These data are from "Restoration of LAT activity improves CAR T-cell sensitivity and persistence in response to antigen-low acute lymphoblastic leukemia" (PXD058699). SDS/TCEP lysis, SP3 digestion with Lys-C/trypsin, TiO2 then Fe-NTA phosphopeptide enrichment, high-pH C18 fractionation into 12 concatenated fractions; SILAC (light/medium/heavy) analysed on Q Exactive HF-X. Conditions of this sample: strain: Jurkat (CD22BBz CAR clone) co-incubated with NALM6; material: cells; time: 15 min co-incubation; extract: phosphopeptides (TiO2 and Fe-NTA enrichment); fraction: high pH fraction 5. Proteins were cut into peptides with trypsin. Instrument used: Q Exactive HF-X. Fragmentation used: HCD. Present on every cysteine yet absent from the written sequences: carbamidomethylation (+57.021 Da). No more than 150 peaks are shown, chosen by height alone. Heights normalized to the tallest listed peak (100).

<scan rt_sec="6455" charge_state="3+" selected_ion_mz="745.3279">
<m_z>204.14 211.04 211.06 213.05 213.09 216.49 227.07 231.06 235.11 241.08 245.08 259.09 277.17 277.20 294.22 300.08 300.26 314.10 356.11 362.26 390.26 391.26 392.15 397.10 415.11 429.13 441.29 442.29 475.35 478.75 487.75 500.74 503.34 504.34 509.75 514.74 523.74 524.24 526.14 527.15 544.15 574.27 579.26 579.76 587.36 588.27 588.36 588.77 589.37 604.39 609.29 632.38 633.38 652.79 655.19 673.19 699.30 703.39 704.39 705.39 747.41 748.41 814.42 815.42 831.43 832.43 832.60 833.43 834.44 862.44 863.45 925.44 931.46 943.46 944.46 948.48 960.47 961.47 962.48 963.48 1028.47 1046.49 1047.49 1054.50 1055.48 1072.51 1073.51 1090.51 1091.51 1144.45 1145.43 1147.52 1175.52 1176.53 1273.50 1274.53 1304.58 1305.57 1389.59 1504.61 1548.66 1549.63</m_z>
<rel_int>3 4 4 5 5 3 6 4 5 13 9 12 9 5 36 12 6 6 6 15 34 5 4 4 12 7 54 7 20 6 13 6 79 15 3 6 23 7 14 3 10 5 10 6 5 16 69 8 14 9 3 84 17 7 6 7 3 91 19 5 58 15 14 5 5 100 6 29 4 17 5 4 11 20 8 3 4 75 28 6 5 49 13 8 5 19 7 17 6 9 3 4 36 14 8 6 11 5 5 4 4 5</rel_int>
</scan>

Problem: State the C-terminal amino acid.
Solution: Arginine (R)

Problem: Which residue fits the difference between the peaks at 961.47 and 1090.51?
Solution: The gap amounts to 129.04; the matching residue is glutamate (E) at residue mass 129.04.

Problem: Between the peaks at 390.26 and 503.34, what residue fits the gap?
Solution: With a residue mass of 113.08, leucine or isoleucine (L/I) matches the gap of 113.08.

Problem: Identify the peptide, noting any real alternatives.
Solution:
- R[Label:13C(6)]NLLEDDS[Phospho]DEEEDFFLR[Label:13C(6)] (confidence 99%)

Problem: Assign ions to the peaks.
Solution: 227.07 int ED-H2O | 231.06 int DD | 241.08 int EE-H2O | 245.08 int ED | 259.09 int EE | 277.17 b2 | 277.20 y2-NH3 | 294.22 y2 | 362.26 a3 | 390.26 b3 | 391.26 b3 M+1 | 441.29 y3 | 442.29 y3 M+1 | 475.35 a4 | 503.34 b4 | 504.34 b4 M+1 | 523.74 b9-H3PO4^2+ | 524.24 b9-H3PO4^2+ M+1 | 588.27 b10-H3PO4^2+ | 588.36 y4 | 589.37 y4 M+1 | 604.39 a5 | 632.38 b5 | 633.38 b5 M+1 | 652.79 b11-H3PO4^2+ | 703.39 y5 | 704.39 y5 M+1 | 705.39 y5 M+2 | 747.41 b6 | 748.41 b6 M+1 | 814.42 y6-H2O | 815.42 y6-H2O M+1 | 832.43 y6 | 833.43 y6 M+1 | 834.44 a7 | 862.44 b7 | 931.46 b8-H3PO4 | 943.46 y7-H2O | 944.46 y7-H2O M+1 | 961.47 y7 | 962.48 y7 M+1 | 963.48 y7 M+2 | 1046.49 b9-H3PO4 | 1047.49 b9-H3PO4 M+1 | 1072.51 y8-H2O | 1073.51 y8-H2O M+1 | 1090.51 y8 | 1091.51 y8 M+1 | 1144.45 b9 | 1175.52 b10-H3PO4 | 1176.53 b10-H3PO4 M+1 | 1273.50 b10 | 1304.58 b11-H3PO4 | 1389.59 y11-H3PO4 | 1504.61 y12-H3PO4

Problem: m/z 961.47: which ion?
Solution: The peak at m/z 961.47 comes from y7, that is, the last 7 residues (EEDFFLR), charge 1+.

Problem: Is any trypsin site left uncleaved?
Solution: No.

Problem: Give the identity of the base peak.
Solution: The ion y6 gives the peak at m/z 832.43; it corresponds to the last 6 residues (EDFFLR), charge 1+.

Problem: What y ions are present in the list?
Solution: y2, y3, y4, y5, y6, y7 and y8.